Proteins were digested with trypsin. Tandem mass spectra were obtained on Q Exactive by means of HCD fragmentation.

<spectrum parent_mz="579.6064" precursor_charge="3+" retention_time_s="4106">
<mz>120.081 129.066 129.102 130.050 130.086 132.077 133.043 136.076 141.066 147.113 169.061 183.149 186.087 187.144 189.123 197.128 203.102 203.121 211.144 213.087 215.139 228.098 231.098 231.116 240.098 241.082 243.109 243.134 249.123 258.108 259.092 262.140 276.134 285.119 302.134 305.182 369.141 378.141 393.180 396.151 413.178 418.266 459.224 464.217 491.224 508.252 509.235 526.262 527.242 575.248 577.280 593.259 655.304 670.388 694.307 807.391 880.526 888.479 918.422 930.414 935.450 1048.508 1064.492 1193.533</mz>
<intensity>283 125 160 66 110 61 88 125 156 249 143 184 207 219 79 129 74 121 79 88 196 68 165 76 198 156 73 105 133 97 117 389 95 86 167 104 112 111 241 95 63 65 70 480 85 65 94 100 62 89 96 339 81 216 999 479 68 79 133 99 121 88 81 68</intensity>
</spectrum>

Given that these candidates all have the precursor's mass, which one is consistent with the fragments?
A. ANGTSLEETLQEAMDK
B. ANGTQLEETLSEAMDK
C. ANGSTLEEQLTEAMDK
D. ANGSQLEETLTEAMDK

C
Ion matches (b and y): 10 for A, 7 for B, 13 for C and 10 for D.

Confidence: secure, 99%
Peak annotations: 129.102 [y1-H2O], 130.086 [y1-NH3], 147.113 [y1], 169.061 [b2-NH3], 186.087 [b2], 187.144 [internal-TL-CO], 197.128 [internal-TL-H2O], 203.102 [internal-TE-CO], 213.087 [internal-TE-H2O], 215.139 [internal-TL], 231.098 [internal-TE], 240.098 [internal-EQ-H2O], 241.082 [internal-EE-H2O], 243.109 [b3], 243.134 [internal-LE], 258.108 [internal-EQ], 259.092 [internal-EE], 262.140 [y2], 302.134 [internal-TEA], 393.180 [y3], 413.178 [b5-H2O], 459.224 [y8-H2O^2], 464.217 [y4], 526.262 [b6-H2O], 527.242 [b6-NH3], 575.248 [y5-H2O], 593.259 [y5], 655.304 [b7-H2O], 694.307 [y6], 807.391 [y7], 918.422 [y8-NH3], 930.414 [b9], 935.450 [y8], 1064.492 [y9], 1193.533 [y10]